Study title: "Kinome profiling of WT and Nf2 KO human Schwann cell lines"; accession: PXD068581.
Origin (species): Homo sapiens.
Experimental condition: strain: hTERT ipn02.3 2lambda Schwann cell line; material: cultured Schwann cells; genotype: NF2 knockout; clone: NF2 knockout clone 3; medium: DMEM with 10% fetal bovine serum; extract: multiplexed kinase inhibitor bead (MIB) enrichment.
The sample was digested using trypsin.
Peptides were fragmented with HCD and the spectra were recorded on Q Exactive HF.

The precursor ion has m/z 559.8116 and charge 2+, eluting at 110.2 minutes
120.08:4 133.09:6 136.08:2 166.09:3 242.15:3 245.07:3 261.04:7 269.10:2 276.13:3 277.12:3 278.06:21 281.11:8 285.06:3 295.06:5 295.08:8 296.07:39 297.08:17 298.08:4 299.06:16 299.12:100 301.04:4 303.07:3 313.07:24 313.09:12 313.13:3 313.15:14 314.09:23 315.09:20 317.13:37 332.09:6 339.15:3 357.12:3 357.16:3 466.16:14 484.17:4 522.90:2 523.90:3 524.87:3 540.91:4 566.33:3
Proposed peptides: no reliable match
Precursor neutral mass: 1117.609 Da